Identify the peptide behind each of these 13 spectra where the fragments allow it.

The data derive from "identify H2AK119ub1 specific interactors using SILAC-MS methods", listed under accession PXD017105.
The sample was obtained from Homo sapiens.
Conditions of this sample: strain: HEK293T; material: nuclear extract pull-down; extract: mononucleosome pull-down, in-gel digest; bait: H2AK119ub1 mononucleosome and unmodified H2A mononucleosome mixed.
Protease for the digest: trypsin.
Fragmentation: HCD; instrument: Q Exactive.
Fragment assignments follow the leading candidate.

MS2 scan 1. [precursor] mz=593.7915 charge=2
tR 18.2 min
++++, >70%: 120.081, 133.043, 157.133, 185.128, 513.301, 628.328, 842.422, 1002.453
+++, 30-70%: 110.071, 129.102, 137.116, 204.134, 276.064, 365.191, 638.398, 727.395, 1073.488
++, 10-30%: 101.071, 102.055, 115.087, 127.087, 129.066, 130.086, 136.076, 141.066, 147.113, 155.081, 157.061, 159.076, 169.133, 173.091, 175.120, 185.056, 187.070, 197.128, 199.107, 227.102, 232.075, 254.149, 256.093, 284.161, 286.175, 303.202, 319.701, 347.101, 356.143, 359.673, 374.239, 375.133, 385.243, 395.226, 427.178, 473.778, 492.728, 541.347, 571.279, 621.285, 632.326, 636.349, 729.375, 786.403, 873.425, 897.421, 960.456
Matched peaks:
mz,ion
101.071,imm. Q
133.043,imm. C(cam)
157.133,a2
185.128,b2
286.175,y2
347.101,internal-AC(cam)D
375.133,internal-C(cam)DV
385.243,y3
492.728,y8-18(2+)
513.301,y4
628.328,y5
727.395,y6
842.422,y7
1002.453,b9
1073.488,y9
Match: LAC(cam)DVDQVTR(+10) (firm, 99%)

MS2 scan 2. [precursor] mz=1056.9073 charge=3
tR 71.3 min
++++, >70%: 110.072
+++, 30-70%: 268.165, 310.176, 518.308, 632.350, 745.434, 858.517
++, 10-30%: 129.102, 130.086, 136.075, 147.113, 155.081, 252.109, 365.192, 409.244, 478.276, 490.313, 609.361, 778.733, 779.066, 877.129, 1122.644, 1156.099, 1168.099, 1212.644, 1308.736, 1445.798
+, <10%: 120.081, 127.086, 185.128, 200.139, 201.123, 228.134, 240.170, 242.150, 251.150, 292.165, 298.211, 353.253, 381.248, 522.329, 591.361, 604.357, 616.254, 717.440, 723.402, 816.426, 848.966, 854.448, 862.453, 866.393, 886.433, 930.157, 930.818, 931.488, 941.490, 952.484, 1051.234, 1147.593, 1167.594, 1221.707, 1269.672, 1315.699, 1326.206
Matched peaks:
mz,ion
110.072,imm. H
127.086,a2
129.102,y1-18
130.086,y1-17
136.075,imm. Y
147.113,y1
155.081,b2
200.139,internal-NI-28
201.123,internal-LS
228.134,internal-NI
240.170,a3
251.150,internal-LH
252.109,internal-HN
268.165,b3
292.165,y2-18
310.176,y2
353.253,a4
365.192,internal-LHN
381.248,b4
409.244,y3
478.276,internal-LLHN
490.313,a5
518.308,b5
522.329,y4
604.357,a6
609.361,y5
616.254,internal-PSQSTD
632.350,b6
717.440,a7
723.402,y13(2+)
745.434,b7
858.517,b8
862.453,b16(2+)
1051.234,prec-17(3+)
1122.644,y10
1147.593,y21-17(2+)
1156.099,y21(2+)
1167.594,b22(2+)
1168.099,b22(2+) iso1
1212.644,y22(2+)
1221.707,y11
1308.736,y12
1326.206,y24(2+)
1445.798,y13
Match: (+26)-AGLLHNILPSQSTDLHHSVGTELLSLVYK (good, 90%)

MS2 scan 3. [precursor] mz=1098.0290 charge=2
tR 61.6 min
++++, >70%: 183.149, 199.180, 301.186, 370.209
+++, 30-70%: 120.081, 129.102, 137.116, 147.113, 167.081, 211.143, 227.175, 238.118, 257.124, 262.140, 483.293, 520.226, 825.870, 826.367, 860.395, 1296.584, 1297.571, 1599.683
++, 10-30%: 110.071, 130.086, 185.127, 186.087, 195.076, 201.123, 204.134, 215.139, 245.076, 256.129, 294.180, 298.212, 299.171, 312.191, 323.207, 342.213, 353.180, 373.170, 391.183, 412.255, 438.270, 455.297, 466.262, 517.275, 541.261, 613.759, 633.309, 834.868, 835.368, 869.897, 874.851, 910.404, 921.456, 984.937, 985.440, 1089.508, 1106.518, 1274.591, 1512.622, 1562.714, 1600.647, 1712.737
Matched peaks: -
Match: none found

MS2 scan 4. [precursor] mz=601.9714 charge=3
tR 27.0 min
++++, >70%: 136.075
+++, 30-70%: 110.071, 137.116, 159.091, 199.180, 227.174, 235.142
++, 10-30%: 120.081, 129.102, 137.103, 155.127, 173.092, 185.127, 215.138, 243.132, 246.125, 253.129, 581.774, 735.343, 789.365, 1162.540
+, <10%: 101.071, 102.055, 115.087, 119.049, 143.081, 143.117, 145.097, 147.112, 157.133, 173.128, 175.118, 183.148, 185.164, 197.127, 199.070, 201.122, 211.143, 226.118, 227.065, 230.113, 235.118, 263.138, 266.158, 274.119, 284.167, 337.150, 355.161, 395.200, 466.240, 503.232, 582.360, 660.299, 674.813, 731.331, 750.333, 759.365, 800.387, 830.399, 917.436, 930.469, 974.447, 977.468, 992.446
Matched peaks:
mz,ion
101.071,imm. Q
102.055,imm. E
137.116,y1-18
155.127,y1
159.091,imm. W
199.180,a2
227.174,b2
230.113,internal-AAS
266.158,y2-18
284.167,y2
395.200,y3-18
581.774,y9(2+)
674.813,y10(2+)
750.333,internal-PQNR(+10)ED
789.365,y13(2+)
1162.540,y9
Match: ILAASWPQNR(+10)EDEEK(+8) (fair, 80%)

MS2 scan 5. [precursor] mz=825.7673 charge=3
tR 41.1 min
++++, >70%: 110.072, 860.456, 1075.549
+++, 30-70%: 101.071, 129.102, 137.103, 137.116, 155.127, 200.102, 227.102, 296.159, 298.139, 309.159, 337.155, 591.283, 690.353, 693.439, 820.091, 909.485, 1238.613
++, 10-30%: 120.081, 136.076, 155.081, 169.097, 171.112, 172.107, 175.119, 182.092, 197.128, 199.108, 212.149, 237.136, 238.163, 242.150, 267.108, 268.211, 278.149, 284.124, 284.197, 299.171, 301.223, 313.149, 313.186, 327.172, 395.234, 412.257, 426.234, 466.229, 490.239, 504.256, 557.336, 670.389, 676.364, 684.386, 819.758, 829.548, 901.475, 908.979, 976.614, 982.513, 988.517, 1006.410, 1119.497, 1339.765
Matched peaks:
mz,ion
101.071,a1
110.072,imm. H
120.081,imm. F
137.116,y1-18
155.127,y1
172.107,a2
182.092,b2-18
200.102,b2
268.211,y2
296.159,b3-17
313.149,internal-PSQ
313.186,b3
426.234,internal-PSQL
557.336,y9(2+)
670.389,y11(2+)
693.439,y6
819.758,prec-18(3+)
820.091,prec-17(3+)
829.548,y7
976.614,y8
1006.410,b9-17
1119.497,b10-17
1339.765,y11
Match: QALAEHEDELPEHFK(+8)PSQLIK(+8) (good, 90%)

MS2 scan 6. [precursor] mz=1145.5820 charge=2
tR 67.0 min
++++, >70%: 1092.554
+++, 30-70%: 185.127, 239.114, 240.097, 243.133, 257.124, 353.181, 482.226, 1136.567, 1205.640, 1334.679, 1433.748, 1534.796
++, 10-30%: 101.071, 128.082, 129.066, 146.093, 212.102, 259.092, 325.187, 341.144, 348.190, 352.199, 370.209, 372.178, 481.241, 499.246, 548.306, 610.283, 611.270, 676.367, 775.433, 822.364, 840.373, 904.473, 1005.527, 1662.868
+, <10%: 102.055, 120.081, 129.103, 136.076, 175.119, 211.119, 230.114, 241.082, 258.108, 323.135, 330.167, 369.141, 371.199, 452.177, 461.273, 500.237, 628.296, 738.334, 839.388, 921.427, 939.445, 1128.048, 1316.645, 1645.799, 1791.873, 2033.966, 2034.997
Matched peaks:
mz,ion
101.071,a1
102.055,imm. E
136.076,imm. Y
185.127,y1
212.102,internal-QT-18
230.114,internal-QT
239.114,b2-18
240.097,b2-17
241.082,internal-EE-18
243.133,internal-LE
257.124,b2
258.108,internal-EQ
259.092,internal-EE
330.167,internal-TVE
348.190,y2
352.199,b3-18
353.181,b3-17
370.209,b3
372.178,internal-LEE
461.273,y3
481.241,b4-18
482.226,b4-17
499.246,b4
500.237,internal-QLEE
548.306,y4
610.283,b5-18
611.270,b5-17
628.296,b5
676.367,y5
738.334,b6-18
775.433,y6
839.388,b7-18
840.373,b7-17
904.473,y7
939.445,b8-17
1005.527,y8
1092.554,y9
1136.567,prec-18(2+)
1205.640,y10
1334.679,y11
1433.748,y12
1534.796,y13
1662.868,y14
Match: QQLEEQTVELSTEVQSLYR(+10) (good, 90%)

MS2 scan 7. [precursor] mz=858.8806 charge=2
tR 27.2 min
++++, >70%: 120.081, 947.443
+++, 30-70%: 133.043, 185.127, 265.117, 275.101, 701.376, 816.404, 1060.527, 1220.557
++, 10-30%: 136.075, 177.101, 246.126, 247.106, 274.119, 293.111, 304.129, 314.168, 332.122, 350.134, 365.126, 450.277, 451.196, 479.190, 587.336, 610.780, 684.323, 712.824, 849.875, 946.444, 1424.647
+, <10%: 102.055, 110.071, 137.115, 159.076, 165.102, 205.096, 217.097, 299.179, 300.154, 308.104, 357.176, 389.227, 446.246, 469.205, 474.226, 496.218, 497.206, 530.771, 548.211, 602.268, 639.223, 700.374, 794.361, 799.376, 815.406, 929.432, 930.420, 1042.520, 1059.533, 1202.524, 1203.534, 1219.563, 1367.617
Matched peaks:
mz,ion
102.055,a1
110.071,imm. H
120.081,imm. F
133.043,imm. C(cam)
136.075,imm. Y
177.101,internal-GF-28
185.127,y1
205.096,internal-GF
246.126,internal-C(cam)I-28
265.117,a2
274.119,internal-C(cam)I
275.101,b2-18
293.111,b2
308.104,internal-FC(cam)
314.168,y2
332.122,b3-18
350.134,b3
365.126,internal-GFC(cam)
450.277,y3
469.205,a4
474.226,y7(2+)
479.190,b4-18
497.206,b4
530.771,y8(2+)
587.336,y4
602.268,y9-17(2+)
610.780,y9(2+)
639.223,b5-18
684.323,y10(2+)
701.376,y5
712.824,y11(2+)
794.361,y12(2+)
799.376,y6-17
816.404,y6
849.875,prec-18(2+)
929.432,y7-18
930.420,y7-17
947.443,y7
1042.520,y8-18
1060.527,y8
1203.534,y9-17
1220.557,y9
1367.617,y10
1424.647,y11
Match: EYGFC(cam)IMDNHK(+8)ER(+10) (firm, 99%)

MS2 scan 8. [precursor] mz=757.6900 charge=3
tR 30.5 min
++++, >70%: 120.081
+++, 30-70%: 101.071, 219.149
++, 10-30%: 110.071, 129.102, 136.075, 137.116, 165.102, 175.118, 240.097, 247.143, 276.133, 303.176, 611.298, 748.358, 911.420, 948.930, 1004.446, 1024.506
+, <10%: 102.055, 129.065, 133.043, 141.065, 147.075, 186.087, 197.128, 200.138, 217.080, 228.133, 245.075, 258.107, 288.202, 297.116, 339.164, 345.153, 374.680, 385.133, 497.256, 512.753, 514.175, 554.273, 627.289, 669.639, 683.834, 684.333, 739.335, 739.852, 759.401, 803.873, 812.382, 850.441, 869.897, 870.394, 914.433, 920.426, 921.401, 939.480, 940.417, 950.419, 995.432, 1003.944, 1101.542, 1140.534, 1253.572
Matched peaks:
mz,ion
101.071,imm. Q
102.055,imm. E
110.071,imm. H
120.081,imm. F
136.075,imm. Y
175.118,y1
186.087,internal-QG
200.138,internal-LN-28
217.080,internal-TD
219.149,a2
228.133,internal-LN
240.097,internal-EQ-18
245.075,internal-DE
247.143,b2
258.107,internal-EQ
276.133,internal-FQ
303.176,y2
374.680,y5(2+)
497.256,y3
512.753,y7(2+)
611.298,y4
627.289,y9(2+)
683.834,y10(2+)
684.333,y10(2+) iso1
748.358,y5
803.873,y12-17(2+)
812.382,y12(2+)
869.897,y13(2+)
870.394,y13(2+) iso1
911.420,y6
920.426,y14(2+)
940.417,y15-17(2+)
948.930,y15(2+)
1003.944,y16-18(2+)
1004.446,y16-17(2+)
1024.506,y7
1253.572,y9
Match: VFQGTDEQLNDLYHNH(cam)QR (fair, 75%)

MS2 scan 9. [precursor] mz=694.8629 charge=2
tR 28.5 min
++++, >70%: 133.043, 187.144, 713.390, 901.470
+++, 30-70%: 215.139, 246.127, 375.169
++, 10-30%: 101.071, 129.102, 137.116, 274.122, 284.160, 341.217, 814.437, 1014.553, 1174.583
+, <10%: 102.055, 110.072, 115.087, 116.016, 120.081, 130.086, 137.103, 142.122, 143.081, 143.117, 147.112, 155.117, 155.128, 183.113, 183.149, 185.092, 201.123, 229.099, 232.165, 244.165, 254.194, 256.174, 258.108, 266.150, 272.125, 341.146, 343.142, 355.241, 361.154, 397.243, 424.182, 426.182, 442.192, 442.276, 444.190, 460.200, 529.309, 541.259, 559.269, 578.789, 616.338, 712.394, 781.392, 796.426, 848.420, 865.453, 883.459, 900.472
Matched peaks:
mz,ion
133.043,imm. C(cam)
137.116,y1-18
155.128,y1
183.113,internal-LS-18
185.092,internal-PS
187.144,a2
201.123,internal-LS
215.139,b2
246.127,internal-LC(cam)-28
254.194,y2
272.125,internal-PSS
274.122,internal-LC(cam)
343.142,internal-C(cam)LS-18
355.241,y3
361.154,internal-C(cam)LS
375.169,b3
442.276,y4
460.200,internal-PSSST
529.309,y5
559.269,internal-PSSSTV
578.789,y11-18(2+)
616.338,y6
713.390,y7
796.426,y8-18
814.437,y8
883.459,y9-18
901.470,y9
1014.553,y10
1174.583,y11
Match: TLC(cam)LSTPSSSTVK(+8) (firm, 99%)

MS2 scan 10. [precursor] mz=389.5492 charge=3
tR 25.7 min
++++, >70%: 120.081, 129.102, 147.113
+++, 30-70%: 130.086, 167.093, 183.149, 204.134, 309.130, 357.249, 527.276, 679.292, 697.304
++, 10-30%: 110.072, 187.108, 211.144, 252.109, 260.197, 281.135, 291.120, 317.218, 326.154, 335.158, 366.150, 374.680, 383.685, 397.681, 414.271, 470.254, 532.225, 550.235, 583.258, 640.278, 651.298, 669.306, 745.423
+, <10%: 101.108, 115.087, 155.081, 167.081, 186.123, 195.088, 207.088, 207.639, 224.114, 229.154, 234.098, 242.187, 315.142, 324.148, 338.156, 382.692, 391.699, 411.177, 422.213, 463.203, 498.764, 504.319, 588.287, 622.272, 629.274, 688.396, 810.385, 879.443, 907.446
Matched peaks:
mz,ion
101.108,imm. K
110.072,imm. H
120.081,imm. F
129.102,y1-18
130.086,y1-17
147.113,y1
242.187,y2-18
260.197,y2
309.130,internal-GGH(cam)
357.249,y3
366.150,internal-GGH(cam)G
422.213,b4
470.254,y8(2+)
498.764,y9(2+)
504.319,y4
527.276,y10(2+)
688.396,y6
745.423,y7
810.385,b8
879.443,a9
907.446,b9
Match: LGGH(cam)GPSFPLK (good, 85%)

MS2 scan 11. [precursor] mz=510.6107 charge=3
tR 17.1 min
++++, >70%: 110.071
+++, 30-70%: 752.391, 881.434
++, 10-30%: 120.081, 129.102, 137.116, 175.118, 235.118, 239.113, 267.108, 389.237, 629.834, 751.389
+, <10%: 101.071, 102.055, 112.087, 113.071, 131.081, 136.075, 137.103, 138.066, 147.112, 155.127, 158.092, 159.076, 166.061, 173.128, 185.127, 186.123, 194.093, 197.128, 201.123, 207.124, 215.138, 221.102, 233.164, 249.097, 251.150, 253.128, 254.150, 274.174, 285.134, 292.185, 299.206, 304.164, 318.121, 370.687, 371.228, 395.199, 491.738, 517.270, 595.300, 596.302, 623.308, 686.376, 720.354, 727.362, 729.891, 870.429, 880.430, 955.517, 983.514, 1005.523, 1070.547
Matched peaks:
mz,ion
102.055,imm. E
110.071,imm. H
131.081,a2
136.075,imm. Y
137.116,y1-18
155.127,y1
159.076,b2
254.150,b3-18
274.174,y2-18
292.185,y2
371.228,y3-18
389.237,y3
629.834,y10(2+)
686.376,y11(2+)
729.891,y12(2+)
1005.523,y8
Match: ASLSR(+10)PLNYEPHK(+8) (good, 90%)

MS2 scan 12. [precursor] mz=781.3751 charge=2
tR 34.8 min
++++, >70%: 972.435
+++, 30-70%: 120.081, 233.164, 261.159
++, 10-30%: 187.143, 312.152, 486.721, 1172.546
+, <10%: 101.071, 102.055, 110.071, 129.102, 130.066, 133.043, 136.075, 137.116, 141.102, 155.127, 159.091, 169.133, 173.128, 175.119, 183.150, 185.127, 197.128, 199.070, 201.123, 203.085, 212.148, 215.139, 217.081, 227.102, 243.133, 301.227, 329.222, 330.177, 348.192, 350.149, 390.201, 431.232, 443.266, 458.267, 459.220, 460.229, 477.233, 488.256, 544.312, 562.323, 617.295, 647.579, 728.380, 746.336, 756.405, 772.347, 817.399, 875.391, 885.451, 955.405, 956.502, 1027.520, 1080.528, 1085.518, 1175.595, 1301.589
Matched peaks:
mz,ion
101.071,imm. Q
102.055,imm. E
120.081,imm. F
173.128,internal-SL-28
175.119,y1
199.070,internal-ES-18
201.123,internal-SL
215.139,internal-LE-28
217.081,internal-ES
227.102,internal-PE
233.164,a2
243.133,internal-LE
261.159,b2
390.201,b3
431.232,y3
459.220,b4-18
477.233,b4
486.721,y7(2+)
617.295,y4
746.336,y5
875.391,y6
955.405,y7-17
972.435,y7
1085.518,y8
1172.546,y9
1301.589,y10
Match: FLESLPEEE(cam)QQR (fair, 65%)

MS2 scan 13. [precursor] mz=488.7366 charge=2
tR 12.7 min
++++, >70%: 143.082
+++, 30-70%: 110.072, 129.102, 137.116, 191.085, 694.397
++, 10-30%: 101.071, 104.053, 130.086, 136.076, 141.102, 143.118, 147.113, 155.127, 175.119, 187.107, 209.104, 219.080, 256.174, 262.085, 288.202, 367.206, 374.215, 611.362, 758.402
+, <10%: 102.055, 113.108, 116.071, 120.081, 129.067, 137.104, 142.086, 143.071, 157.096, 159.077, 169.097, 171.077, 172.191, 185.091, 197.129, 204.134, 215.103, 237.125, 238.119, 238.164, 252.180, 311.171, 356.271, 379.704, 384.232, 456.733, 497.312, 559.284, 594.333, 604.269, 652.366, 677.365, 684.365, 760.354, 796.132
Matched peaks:
mz,ion
101.071,imm. Q
104.053,imm. M
137.116,y1-18
155.127,y1
191.085,a2
219.080,b2
238.164,y2-18
256.174,y2
367.206,y3-17
379.704,y6(2+)
384.232,y3
497.312,y4
594.333,y5-17
611.362,y5
694.397,y6-64
758.402,y6
Match: SMM(ox)NLQTK(+8) (firm, 99%)